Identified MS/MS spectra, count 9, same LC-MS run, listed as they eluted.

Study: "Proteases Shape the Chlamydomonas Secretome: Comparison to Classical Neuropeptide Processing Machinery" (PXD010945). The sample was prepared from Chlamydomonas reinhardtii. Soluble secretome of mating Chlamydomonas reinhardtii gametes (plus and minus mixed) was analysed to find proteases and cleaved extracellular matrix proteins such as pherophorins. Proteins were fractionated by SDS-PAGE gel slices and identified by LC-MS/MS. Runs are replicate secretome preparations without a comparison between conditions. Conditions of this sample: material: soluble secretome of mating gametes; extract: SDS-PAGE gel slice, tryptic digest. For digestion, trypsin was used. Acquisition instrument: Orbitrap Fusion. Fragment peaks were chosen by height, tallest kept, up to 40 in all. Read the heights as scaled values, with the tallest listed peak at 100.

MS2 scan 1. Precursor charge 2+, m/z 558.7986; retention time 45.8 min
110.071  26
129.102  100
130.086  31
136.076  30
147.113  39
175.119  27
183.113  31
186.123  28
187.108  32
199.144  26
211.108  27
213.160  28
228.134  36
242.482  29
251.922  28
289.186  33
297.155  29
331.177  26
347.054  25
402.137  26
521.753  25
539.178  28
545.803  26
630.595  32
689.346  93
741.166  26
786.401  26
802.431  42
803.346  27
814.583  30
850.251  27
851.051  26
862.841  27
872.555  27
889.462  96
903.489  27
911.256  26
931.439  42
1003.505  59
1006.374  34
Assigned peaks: 129.102 [y(1)-H2O] | 130.086 [y(1)-NH3] | 147.113 [y(1)] | 211.108 [b(2)-NH3] | 228.134 [b(2)] | 289.186 [y(3)] | 297.155 [b(3)-H2O] | 689.346 [y(7)] | 802.431 [y(8)] | 889.462 [y(9)] | 1003.505 [y(10)]
ID: INSLEEAAAAK
Posterior probability: 99%
Precursor mass error: +0.4 ppm
Backbone bonds with an ion: 6 of 10
Organism: Chlamydomonas reinhardtii
Residues whose order the peaks leave open: E5-A8

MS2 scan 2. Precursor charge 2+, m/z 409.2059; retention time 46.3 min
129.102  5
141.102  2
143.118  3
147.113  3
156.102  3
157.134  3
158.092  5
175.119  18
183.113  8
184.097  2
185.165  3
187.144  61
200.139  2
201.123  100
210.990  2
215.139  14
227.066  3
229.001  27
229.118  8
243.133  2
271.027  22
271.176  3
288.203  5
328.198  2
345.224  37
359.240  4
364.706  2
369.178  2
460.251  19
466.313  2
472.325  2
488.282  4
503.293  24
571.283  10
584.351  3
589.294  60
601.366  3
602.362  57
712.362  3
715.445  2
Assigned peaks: 158.092 [y(1)-NH3] | 175.119 [y(1)] | 201.123 [a(2)] | 215.139 [int. LE-CO] | 229.118 [b(2)] | 243.133 [int. LE] | 271.176 [y(2)-NH3] | 288.203 [y(2)] | 328.198 [y(3)-NH3] | 345.224 [y(3)] | 460.251 [y(4)] | 571.283 [y(5)-H2O] | 589.294 [y(5)]
ID: DLEDGLR
Posterior probability: 99%
Precursor mass error: -0.6 ppm
Backbone bonds with an ion: 5 of 6
Organism: Chlamydomonas reinhardtii
Residues whose order the peaks leave open: D1-L2

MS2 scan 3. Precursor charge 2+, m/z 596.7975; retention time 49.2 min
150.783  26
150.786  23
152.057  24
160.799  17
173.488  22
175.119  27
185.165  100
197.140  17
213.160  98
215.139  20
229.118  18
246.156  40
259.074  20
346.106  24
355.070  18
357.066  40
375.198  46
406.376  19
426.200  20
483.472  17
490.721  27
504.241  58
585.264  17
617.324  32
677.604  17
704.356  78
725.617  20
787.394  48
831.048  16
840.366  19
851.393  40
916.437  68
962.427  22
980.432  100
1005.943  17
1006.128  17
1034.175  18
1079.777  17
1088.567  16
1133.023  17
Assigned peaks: 175.119 [y(1)] | 185.165 [a(2)] | 213.160 [b(2)] | 246.156 [y(2)] | 375.198 [y(3)] | 426.200 [y(7)²⁺] | 490.721 [y(8)²⁺] | 504.241 [y(4)] | 617.324 [y(5)] | 704.356 [y(6)] | 787.394 [y(7)-CH4SO] | 851.393 [y(7)] | 916.437 [y(8)-CH4SO] | 962.427 [y(8)-H2O] | 980.432 [y(8)]
ID: VLEM(+15.99)SLEEAR
Posterior probability: 99%
Precursor mass error: -0.1 ppm
Backbone bonds with an ion: 8 of 9
Organism: Chlamydomonas reinhardtii
Residues whose order the peaks leave open: V1-L2

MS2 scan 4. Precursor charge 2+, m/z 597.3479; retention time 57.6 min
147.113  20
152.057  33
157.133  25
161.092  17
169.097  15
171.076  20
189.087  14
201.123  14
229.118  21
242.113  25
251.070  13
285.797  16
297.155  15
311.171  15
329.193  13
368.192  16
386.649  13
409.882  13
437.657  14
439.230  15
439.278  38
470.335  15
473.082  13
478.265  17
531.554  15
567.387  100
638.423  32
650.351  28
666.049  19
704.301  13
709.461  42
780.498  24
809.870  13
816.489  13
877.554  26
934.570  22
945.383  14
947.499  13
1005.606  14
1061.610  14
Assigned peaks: 147.113 [y(1)] | 161.092 [a(2)] | 169.097 [int. PA] | 171.076 [b(2)-H2O] | 189.087 [b(2)] | 242.113 [b(3)-H2O] | 297.155 [int. AGPA] | 311.171 [int. PAAA] | 439.278 [y(9)²⁺] | 470.335 [y(4)] | 567.387 [y(5)] | 638.423 [y(6)] | 709.461 [y(7)] | 780.498 [y(8)] | 877.554 [y(9)] | 934.570 [y(10)] | 1005.606 [y(11)]
ID: TSAGPAAAPPIIK
Posterior probability: 99%
Precursor mass error: -0.3 ppm
Backbone bonds with an ion: 9 of 12
Organism: Chlamydomonas reinhardtii
Residues whose order the peaks leave open: T1-S2, P10-I12

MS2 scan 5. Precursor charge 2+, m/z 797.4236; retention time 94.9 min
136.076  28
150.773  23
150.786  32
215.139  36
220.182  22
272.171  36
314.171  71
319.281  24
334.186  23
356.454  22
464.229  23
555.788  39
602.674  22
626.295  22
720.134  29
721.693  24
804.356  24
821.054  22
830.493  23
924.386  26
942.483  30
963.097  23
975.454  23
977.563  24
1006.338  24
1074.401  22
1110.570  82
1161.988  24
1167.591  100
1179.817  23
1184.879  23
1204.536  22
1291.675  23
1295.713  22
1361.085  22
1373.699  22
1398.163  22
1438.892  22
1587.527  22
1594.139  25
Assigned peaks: 215.139 [a(2)] | 272.171 [y(2)] | 314.171 [b(3)] | 555.788 [y(10)²⁺] | 942.483 [y(8)] | 1110.570 [y(10)] | 1167.591 [y(11)]
ID: LEALGPAGGWEQLPR
Posterior probability: 90%
Precursor mass error: +1.0 ppm
Backbone bonds with an ion: 5 of 14
Organism: Chlamydomonas reinhardtii
Residues whose order the peaks leave open: L1-A3, P6-A7, G8-L13, P14-R15

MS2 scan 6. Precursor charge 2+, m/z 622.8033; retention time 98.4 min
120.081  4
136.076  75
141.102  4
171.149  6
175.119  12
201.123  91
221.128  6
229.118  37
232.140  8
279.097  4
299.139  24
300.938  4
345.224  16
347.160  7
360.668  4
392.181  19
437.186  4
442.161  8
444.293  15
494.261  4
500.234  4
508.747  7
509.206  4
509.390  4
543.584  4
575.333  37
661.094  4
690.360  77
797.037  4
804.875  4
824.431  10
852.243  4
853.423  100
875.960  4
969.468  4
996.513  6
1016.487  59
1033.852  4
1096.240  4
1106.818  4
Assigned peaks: 136.076 [Imm-Y] | 175.119 [y(1)] | 201.123 [a(2)] | 229.118 [b(2)] | 232.140 [y(2)] | 279.097 [int. YD] | 345.224 [y(3)] | 392.181 [b(3)] | 442.161 [int. YYD] | 444.293 [y(4)] | 500.234 [y(8)-NH3²⁺] | 508.747 [y(8)²⁺] | 509.206 [int. YDMV] | 575.333 [y(5)] | 690.360 [y(6)] | 853.423 [y(7)] | 1016.487 [y(8)]
ID: DLYYDMVLGR
Posterior probability: 99%
Precursor mass error: +1.1 ppm
Backbone bonds with an ion: 8 of 9
Organism: Chlamydomonas reinhardtii
Residues whose order the peaks leave open: D1-L2

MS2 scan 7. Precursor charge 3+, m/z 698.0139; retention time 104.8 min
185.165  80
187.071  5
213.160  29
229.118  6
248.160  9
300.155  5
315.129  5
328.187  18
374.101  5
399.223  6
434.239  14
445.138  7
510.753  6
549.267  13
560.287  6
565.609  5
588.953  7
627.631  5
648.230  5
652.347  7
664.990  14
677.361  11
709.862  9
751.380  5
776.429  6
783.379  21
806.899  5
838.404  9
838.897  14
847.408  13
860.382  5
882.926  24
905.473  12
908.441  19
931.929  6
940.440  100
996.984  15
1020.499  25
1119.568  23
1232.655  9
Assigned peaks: 185.165 [a(2)] | 187.071 [int. DA] | 213.160 [b(2)] | 229.118 [int. LD] | 248.160 [y(2)] | 300.155 [int. LDA] | 315.129 [int. DAQ] | 328.187 [b(3)] | 399.223 [b(4)] | 434.239 [y(3)] | 510.753 [y(8)²⁺] | 549.267 [y(4)] | 560.287 [y(9)²⁺] | 588.953 [y(15)³⁺] | 652.347 [y(11)²⁺] | 664.990 [y(17)³⁺] | 677.361 [y(5)] | 709.862 [y(12)²⁺] | 751.380 [y(13)-CH4SO²⁺] | 776.429 [y(6)] | 783.379 [y(13)²⁺] | 838.404 [y(14)-H2O²⁺] | 838.897 [y(14)-NH3²⁺] | 847.408 [y(14)²⁺] | 860.382 [b(8)] | 882.926 [y(15)²⁺] | 905.473 [y(7)] | 908.441 [y(16)-CH4SO²⁺] | 931.929 [y(16)-NH3²⁺] | 940.440 [y(16)²⁺] | 996.984 [y(17)²⁺] | 1020.499 [y(8)] | 1119.568 [y(9)] | 1232.655 [y(10)]
ID: VLDAQM(+15.99)DALVDEVKDWTK
Posterior probability: 99%
Precursor mass error: +0.2 ppm
Backbone bonds with an ion: 16 of 17
Organism: Chlamydomonas reinhardtii
Residues whose order the peaks leave open: T17-K18

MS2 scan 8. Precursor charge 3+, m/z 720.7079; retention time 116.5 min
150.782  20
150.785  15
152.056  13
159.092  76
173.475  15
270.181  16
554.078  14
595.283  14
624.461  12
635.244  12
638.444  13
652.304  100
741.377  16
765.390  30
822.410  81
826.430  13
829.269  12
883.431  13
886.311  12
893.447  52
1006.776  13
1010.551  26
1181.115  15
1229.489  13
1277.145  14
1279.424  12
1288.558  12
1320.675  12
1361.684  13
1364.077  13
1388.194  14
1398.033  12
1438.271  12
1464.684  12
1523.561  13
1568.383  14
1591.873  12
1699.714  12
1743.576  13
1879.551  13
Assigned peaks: 159.092 [Imm-W] | 270.181 [b(3)] | 595.283 [y(4)] | 652.304 [y(5)] | 765.390 [y(6)] | 822.410 [y(7)] | 893.447 [y(8)] | 1010.551 [b(11)]
ID: VGLPAGTTLEAWAAGLGEQYR
Posterior probability: 90%
Precursor mass error: +0.3 ppm
Backbone bonds with an ion: 7 of 20
Residues whose order the peaks leave open: V1-L3, P4-A11, W12-A13, E18-R21

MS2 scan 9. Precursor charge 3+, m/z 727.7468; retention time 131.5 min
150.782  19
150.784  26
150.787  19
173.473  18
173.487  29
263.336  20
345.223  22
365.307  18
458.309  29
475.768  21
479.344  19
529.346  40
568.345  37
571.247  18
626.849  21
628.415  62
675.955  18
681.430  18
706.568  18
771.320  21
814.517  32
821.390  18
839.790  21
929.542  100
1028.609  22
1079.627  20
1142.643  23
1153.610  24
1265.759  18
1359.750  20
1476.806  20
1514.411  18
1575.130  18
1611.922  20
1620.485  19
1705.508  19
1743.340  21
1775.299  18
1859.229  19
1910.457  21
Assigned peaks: 345.223 [y(3)] | 458.309 [y(4)] | 529.346 [y(5)] | 568.345 [b(6)] | 628.415 [y(6)] | 681.430 [b(7)] | 814.517 [y(8)] | 929.542 [y(9)] | 1028.609 [y(10)] | 1142.643 [y(11)]
ID: QALLAAIESAANVDSVVALLGR
Posterior probability: 90%
Precursor mass error: +1.0 ppm
Backbone bonds with an ion: 10 of 21
Organism: Chlamydomonas reinhardtii
Residues whose order the peaks leave open: Q1-A6, E8-A11, S15-V16, L20-R22